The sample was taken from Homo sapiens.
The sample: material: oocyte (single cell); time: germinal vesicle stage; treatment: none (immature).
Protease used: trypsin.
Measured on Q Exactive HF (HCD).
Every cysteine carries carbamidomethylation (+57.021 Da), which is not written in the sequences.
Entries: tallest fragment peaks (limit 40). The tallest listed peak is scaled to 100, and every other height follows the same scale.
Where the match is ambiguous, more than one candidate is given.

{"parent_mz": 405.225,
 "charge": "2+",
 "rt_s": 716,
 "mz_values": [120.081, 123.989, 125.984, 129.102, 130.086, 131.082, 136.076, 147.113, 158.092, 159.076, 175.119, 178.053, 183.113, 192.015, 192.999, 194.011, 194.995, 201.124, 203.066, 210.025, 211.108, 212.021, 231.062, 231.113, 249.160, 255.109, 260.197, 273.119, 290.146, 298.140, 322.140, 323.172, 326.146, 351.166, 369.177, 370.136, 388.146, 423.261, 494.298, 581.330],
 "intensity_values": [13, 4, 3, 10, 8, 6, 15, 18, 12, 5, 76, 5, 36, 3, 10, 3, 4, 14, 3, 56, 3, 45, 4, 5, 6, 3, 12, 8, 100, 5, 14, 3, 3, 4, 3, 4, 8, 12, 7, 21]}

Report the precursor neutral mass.
808.435 Da [(m/z − 1.00728) × 2].

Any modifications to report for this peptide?
Negative.

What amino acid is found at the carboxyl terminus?
Lysine [K].

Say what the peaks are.
129.102 -> y1-H2O | 130.086 -> y1-NH3 | 136.076 -> immonium Y | 147.113 -> y1 | 201.124 -> a2 | 211.108 -> b2-H2O | 260.197 -> y2 | 298.140 -> b3-H2O | 322.140 -> int(SAY) | 369.177 -> b4-H2O | 423.261 -> y3 | 494.298 -> y4 | 581.330 -> y5

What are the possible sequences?
EVSAYIK, 0.99

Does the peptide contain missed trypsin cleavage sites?
None were missed.

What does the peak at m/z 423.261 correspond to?
mz=423.261; ion=y3; description=the last 3 residues (YIK), charge 1+